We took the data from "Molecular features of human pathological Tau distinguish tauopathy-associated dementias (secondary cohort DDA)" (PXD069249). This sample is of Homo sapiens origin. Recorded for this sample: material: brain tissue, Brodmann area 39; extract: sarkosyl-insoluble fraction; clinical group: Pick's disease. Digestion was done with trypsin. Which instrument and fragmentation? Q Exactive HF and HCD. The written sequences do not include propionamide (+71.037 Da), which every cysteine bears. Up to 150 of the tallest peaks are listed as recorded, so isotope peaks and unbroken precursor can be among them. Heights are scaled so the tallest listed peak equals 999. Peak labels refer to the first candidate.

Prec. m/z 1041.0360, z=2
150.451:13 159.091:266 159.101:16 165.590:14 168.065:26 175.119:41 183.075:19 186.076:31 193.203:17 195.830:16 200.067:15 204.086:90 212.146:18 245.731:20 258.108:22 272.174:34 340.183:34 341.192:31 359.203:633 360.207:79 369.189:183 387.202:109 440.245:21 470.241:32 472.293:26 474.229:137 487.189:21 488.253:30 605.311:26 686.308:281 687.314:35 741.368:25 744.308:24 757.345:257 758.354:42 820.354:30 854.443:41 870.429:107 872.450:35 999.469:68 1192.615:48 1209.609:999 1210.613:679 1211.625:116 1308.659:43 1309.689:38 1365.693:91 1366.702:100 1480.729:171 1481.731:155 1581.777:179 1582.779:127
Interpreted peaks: y1 at 175.119 | y3 at 359.203 | y4 at 474.229 | y6 at 686.308 | y7 at 757.345 | y8 at 870.429 | y9 at 999.469 | y11 at 1209.609 | y11²⁺ at 605.311 | y13 at 1365.693 | y14 at 1480.729 | y15 at 1581.777 | b3 at 387.202 | b8 at 872.450 | y3-H2O at 341.192 | b3-H2O at 369.189 | b8-H2O at 854.443 | internal PIE at 340.183 | immonium W at 159.091 | y3 M+1 at 360.207 | y6 M+1 at 687.314 | y7 M+1 at 758.354 | y11 M+1 at 1210.613 | y11 M+2 at 1211.625 | y13 M+1 at 1366.702 | y14 M+1 at 1481.731 | y15 M+1 at 1582.779
Proposed peptide: ISWLTN(deam)GVPIEIAPDDPSR
Est. probability: 0.98
Lower-ranked matches: none found
Modified residues: deamidation on N6; Formula: C93H145N23O31; Theoretical neutral mass: 2080.0477 Da; Error: +4.7 ppm; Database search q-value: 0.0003; Species: Homo sapiens; Observed mass: 2080.057 Da